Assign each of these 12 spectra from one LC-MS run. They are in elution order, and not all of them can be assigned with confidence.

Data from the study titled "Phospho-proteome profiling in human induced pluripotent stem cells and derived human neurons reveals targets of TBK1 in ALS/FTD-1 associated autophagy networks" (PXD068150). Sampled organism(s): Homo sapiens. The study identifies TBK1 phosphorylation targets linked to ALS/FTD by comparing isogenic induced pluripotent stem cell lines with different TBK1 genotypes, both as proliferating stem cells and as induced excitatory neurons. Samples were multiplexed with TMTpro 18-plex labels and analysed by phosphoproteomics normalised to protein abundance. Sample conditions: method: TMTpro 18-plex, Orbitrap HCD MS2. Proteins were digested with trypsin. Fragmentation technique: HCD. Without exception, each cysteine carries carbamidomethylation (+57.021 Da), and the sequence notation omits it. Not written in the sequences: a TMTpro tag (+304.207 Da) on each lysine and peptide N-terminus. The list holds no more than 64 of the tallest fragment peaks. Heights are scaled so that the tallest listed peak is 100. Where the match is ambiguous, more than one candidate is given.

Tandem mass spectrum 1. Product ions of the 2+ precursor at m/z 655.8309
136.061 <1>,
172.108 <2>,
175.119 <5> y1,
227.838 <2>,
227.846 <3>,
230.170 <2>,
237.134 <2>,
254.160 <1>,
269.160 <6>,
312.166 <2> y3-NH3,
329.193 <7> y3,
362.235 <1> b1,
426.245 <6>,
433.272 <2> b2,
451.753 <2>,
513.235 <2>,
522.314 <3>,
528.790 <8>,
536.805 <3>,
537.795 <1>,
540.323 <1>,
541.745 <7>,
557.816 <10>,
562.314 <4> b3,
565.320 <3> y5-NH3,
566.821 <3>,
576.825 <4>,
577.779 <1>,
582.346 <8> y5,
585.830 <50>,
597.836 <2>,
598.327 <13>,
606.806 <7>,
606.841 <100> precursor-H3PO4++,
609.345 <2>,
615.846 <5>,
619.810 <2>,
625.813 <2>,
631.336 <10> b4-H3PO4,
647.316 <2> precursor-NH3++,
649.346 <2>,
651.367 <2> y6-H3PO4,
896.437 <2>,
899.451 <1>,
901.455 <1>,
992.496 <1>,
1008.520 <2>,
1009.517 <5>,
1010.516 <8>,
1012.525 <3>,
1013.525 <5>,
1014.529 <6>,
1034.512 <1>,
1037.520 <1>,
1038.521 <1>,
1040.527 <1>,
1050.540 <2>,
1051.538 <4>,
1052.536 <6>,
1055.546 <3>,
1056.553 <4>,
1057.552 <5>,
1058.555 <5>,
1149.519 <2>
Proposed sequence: GAES[+79.9663]PRPGR
ID confidence: very strong
PTMs: phosphorylation on S4
Molecular formula: C45[13C]7H89N16[15N]2O19P
Bonds covered: 6 of 8

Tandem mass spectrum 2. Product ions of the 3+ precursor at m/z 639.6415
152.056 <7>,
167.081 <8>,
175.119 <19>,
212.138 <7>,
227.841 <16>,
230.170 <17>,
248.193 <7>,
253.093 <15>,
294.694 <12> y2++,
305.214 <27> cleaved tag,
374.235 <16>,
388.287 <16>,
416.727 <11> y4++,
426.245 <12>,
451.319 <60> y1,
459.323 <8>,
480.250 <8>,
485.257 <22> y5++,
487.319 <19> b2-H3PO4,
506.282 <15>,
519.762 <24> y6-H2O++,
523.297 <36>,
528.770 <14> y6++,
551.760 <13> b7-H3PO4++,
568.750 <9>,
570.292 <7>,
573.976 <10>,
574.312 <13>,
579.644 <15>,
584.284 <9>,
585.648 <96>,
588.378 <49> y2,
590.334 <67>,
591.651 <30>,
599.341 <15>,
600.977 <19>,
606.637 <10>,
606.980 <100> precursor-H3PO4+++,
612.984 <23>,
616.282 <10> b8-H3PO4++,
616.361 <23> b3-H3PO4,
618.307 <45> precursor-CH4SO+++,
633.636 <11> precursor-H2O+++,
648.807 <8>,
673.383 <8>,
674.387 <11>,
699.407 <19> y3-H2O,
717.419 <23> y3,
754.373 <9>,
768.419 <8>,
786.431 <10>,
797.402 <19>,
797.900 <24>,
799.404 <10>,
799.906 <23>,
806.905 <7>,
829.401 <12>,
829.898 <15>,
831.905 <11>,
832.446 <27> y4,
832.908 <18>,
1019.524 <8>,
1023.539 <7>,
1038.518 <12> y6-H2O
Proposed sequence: S[+79.9663]LEM[+15.9949]SHDEHK
ID confidence: very strong
PTMs: phosphorylation on S1 and oxidation on M4
Molecular formula: C65[13C]14H128N17[15N]4O29PS
Bonds covered: 6 of 9

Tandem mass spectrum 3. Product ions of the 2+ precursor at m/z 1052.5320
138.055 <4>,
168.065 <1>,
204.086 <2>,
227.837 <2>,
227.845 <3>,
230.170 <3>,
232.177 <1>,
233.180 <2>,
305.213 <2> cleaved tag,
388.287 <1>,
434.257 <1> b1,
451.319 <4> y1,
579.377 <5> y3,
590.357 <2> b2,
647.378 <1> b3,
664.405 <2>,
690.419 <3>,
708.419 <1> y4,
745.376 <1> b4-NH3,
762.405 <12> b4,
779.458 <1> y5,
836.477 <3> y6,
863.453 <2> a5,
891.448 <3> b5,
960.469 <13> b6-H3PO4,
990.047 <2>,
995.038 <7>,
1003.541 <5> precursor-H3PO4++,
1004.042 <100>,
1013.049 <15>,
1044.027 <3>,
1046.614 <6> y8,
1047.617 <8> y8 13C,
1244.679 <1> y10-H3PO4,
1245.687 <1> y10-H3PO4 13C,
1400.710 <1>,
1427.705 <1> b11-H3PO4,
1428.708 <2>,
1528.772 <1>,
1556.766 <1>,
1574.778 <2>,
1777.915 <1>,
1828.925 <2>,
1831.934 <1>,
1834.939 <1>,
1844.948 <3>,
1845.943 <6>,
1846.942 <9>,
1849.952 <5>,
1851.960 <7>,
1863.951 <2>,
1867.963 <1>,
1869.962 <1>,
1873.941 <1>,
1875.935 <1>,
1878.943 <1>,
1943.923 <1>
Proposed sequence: ERGDES[+79.9663]PLGAEGAK
ID confidence: very strong
PTMs: phosphorylation on S6
Molecular formula: C73[13C]14H145N20[15N]4O33P
Bonds covered: 11 of 13

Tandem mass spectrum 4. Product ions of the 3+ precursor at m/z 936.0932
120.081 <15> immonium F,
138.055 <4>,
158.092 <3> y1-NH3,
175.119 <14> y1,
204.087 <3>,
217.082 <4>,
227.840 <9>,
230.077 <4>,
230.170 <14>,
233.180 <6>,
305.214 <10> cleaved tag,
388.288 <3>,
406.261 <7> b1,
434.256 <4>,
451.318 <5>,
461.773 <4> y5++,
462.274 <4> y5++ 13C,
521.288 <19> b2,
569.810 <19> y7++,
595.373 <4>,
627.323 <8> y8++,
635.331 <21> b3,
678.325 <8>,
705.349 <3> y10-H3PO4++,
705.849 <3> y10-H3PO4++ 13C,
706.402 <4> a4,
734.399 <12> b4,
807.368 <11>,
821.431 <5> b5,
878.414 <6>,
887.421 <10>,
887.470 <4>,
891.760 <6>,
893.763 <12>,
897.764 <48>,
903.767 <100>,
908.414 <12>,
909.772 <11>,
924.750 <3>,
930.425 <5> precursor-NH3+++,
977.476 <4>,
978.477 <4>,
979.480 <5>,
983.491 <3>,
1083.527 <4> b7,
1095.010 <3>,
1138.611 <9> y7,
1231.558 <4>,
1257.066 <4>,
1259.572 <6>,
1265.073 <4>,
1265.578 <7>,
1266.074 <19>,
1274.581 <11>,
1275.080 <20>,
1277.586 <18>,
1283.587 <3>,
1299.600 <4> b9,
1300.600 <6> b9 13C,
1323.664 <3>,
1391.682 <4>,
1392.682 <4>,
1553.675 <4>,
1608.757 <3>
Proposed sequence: TDNVSDFSESS[+79.9663]DSENSNKR
ID confidence: weak
Next best: TDNVSDFSES[+79.9663]SDSENSNKR - weak
The fragments leave the site open.

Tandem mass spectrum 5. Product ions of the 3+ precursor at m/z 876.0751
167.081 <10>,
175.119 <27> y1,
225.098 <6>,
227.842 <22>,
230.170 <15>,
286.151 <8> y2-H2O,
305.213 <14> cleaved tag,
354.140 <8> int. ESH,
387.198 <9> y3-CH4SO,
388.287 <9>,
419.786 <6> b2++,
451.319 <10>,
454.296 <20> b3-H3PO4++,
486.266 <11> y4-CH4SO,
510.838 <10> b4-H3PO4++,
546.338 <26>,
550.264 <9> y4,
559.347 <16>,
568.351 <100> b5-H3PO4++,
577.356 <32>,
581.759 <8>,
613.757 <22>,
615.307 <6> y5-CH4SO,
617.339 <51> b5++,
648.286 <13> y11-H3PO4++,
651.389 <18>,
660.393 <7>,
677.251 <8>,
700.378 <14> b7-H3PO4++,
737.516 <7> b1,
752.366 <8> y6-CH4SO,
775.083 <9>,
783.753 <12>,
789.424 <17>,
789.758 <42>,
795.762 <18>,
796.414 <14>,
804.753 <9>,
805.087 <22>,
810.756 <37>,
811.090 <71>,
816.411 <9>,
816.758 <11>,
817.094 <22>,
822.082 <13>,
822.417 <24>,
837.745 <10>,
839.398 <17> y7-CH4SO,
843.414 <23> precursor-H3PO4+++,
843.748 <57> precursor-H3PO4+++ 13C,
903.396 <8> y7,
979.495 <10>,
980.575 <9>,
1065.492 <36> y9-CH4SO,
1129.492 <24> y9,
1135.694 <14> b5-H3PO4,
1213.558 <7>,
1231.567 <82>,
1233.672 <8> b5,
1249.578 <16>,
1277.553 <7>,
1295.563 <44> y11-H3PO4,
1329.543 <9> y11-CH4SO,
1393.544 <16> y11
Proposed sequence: KTS[+79.9663]IDPS[+79.9663]PESHEVM[+15.9949]ER
ID confidence: strong
PTMs: phosphorylation on S3, phosphorylation on S7 and oxidation on M14
Molecular formula: C92[13C]14H176N24[15N]4O42P2S
Bonds covered: 7 of 15

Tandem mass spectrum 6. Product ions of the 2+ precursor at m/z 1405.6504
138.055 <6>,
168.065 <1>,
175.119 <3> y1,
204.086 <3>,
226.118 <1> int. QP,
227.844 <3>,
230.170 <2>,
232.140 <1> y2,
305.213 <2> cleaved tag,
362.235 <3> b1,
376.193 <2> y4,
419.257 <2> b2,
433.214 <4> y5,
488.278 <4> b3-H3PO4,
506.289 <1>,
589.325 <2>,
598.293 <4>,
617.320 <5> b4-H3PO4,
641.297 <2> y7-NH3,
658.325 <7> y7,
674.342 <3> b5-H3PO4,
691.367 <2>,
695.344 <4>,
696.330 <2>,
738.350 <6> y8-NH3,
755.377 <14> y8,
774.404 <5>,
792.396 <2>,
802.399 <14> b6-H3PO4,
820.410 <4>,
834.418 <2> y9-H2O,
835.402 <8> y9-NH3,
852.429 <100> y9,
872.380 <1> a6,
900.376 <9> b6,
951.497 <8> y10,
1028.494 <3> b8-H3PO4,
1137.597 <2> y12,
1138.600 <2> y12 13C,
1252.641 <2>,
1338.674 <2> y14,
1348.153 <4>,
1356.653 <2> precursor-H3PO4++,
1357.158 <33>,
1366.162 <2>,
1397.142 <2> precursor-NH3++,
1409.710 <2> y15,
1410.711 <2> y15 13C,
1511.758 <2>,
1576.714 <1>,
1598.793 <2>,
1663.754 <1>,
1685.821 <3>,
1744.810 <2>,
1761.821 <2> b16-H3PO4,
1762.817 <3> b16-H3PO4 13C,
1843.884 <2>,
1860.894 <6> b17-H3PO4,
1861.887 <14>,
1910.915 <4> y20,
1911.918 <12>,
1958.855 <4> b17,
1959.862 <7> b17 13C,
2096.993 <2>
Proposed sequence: GGS[+79.9663]EGQPESSTASNSVVPPPQGGSGR
ID confidence: very strong
PTMs: phosphorylation on S3
Molecular formula: C105[13C]7H182N33[15N]2O47P
Bonds covered: 14 of 25

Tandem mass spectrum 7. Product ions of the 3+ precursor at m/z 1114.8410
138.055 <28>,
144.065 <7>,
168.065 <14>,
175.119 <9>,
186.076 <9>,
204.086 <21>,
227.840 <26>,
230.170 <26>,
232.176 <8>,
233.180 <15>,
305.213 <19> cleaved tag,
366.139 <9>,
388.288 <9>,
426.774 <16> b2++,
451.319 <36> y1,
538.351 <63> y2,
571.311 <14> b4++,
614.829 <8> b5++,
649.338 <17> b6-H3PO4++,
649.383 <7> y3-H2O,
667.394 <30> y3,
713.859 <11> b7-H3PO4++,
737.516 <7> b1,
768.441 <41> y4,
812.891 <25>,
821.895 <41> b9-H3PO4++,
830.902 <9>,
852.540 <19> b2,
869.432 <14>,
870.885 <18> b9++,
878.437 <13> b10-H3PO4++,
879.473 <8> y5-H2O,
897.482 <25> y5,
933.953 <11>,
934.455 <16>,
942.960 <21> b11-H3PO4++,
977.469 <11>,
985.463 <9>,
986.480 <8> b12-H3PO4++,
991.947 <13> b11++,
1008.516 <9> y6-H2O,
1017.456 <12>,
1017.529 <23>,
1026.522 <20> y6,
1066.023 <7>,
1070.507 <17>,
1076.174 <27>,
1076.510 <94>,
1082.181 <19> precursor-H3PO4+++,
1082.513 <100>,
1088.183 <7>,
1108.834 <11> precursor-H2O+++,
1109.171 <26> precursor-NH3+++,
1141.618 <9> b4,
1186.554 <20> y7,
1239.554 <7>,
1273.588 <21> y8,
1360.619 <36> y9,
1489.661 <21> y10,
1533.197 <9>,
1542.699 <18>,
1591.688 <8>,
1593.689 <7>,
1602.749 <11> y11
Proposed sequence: KDECSS[+79.9663]ETDLESSCEETESK
ID confidence: strong
Next best: KDECS[+79.9663]SETDLESSCEETESK - very weak
The fragments leave the site open.
PTMs: phosphorylation on S6
Molecular formula: C113[13C]21H220N27[15N]6O58PS2
Bonds covered: 15 of 19

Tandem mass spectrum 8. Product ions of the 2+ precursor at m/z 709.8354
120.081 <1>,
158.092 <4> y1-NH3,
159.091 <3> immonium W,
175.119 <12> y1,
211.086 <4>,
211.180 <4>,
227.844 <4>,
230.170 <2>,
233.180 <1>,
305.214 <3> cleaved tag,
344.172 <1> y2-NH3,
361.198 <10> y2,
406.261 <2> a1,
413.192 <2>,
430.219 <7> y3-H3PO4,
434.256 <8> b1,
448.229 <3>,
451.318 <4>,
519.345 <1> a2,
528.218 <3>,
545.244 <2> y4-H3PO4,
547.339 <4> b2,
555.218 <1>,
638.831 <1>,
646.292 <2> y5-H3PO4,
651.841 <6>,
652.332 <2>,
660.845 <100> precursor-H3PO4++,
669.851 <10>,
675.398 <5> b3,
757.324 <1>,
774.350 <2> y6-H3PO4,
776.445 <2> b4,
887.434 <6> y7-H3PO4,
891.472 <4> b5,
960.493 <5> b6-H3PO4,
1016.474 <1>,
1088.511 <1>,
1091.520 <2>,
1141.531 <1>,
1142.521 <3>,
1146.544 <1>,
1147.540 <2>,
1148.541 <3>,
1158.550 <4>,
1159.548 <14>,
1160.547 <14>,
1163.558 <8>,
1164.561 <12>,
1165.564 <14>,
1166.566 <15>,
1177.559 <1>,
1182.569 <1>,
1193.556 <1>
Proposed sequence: EIQTDS[+79.9663]WR
ID confidence: very strong
PTMs: phosphorylation on S6
Molecular formula: C52[13C]7H93N14[15N]2O22P
Bonds covered: 7 of 7

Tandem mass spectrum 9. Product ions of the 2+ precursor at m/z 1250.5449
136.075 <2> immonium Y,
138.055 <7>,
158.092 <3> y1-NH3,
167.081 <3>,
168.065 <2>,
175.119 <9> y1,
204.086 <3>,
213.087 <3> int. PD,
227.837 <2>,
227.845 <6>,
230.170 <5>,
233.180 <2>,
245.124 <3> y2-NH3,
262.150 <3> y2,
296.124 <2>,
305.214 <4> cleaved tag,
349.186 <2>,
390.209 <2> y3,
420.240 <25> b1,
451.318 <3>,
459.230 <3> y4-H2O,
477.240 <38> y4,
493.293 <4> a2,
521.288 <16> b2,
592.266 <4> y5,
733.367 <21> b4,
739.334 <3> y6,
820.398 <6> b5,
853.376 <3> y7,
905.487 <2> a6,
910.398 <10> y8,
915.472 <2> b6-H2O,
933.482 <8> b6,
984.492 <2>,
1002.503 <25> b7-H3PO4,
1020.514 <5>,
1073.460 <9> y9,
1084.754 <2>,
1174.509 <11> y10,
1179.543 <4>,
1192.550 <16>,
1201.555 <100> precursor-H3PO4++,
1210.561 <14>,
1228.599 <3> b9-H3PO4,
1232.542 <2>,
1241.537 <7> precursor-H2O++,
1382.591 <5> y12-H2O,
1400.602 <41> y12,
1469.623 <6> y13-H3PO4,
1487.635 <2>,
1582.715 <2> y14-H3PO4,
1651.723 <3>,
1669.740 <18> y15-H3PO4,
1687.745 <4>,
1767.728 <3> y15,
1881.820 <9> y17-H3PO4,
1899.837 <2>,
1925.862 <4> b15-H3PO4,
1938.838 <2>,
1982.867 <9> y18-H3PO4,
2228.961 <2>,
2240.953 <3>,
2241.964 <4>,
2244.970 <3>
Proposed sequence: DTPDSLS[+79.9663]PETYGNFDSQSR
ID confidence: very strong
PTMs: phosphorylation on S7
Molecular formula: C96[13C]7H156N25[15N]2O43P
Bonds covered: 16 of 18

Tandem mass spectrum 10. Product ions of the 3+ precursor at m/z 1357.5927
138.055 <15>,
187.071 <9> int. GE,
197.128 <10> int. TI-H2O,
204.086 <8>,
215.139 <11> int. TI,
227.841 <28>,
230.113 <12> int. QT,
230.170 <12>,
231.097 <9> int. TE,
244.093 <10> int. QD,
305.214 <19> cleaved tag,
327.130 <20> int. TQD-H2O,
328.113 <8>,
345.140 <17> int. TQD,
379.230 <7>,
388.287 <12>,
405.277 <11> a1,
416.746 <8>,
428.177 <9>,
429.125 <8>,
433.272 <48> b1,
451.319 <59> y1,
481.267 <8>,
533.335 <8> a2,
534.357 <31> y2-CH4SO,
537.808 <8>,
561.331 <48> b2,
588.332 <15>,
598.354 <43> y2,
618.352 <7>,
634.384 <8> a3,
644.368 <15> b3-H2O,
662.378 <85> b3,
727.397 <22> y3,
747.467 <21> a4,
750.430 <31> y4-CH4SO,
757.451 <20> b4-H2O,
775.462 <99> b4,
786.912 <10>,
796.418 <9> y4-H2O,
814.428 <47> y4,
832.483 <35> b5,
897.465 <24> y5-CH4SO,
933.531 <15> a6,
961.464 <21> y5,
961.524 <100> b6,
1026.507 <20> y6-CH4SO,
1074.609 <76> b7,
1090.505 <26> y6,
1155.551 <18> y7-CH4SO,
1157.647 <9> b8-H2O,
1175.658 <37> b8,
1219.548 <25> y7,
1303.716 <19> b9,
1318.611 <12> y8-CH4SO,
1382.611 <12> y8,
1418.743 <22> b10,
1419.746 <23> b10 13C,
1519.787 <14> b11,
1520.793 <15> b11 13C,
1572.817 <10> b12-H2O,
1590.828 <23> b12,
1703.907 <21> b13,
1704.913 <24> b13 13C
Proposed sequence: QQTIGELTQDTALTENDDS[+79.9663]DEYEEM[+15.9949]SEM[+15.9949]K
ID confidence: moderate
Next best: QQTIGELTQDTALT[+79.9663]ENDDSDEYEEM[+15.9949]SEM[+15.9949]K - very weak
The fragments leave the site open.

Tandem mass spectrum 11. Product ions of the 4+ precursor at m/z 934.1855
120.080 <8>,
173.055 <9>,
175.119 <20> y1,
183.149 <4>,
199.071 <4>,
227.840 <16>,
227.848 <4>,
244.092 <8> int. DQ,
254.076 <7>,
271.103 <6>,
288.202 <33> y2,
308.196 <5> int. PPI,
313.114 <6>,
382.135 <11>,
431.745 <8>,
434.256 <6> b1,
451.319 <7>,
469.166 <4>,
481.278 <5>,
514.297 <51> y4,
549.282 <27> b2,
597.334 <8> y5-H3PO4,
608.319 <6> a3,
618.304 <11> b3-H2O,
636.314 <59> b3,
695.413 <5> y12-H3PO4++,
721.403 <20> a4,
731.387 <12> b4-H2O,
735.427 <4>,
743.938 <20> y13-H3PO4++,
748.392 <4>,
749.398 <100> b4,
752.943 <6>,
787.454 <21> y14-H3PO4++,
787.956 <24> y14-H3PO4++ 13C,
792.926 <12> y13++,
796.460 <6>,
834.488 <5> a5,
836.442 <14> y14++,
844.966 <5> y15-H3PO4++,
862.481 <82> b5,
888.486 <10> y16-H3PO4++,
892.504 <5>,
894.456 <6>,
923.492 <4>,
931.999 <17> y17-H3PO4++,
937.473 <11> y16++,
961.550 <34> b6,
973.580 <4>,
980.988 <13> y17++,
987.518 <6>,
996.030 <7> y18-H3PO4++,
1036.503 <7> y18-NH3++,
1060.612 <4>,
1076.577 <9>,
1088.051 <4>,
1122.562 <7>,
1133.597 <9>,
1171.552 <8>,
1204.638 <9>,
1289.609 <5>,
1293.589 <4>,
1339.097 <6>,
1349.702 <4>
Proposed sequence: EDSILVNGACS[+79.9663]DQSSDSPPILEAIRT[+79.9663]PEIR
ID confidence: very strong
PTMs: phosphorylation on S11 and phosphorylation on T26
Molecular formula: C144[13C]7H252N40[15N]2O61P2S
Bonds covered: 13 of 29

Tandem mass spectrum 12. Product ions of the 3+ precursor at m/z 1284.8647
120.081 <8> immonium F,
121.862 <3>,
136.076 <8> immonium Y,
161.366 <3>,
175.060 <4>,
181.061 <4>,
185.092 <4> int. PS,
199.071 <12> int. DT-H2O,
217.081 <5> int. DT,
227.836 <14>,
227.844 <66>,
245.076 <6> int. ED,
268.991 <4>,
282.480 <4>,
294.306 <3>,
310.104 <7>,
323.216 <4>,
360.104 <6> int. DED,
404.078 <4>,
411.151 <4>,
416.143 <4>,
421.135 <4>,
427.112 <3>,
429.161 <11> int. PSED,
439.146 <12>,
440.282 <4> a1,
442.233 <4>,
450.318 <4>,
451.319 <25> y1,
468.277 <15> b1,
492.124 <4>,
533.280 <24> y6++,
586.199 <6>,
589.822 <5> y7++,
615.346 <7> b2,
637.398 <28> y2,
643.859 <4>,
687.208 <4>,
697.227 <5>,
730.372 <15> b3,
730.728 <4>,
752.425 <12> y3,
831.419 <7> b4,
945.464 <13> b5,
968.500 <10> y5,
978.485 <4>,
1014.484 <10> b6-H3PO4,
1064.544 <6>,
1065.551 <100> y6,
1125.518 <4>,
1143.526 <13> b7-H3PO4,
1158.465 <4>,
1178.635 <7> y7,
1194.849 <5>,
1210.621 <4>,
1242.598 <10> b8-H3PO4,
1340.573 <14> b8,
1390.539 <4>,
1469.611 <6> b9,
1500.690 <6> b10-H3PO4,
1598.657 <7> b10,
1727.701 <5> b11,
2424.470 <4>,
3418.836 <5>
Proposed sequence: YFDTNS[+79.9663]EVEEES[+79.9663]EEDEDYIPSEDWK
ID confidence: weak
Next best: YFDTNS[+79.9663]EVEEESEEDEDY[+79.9663]IPSEDWK - weak
The fragments leave the site open.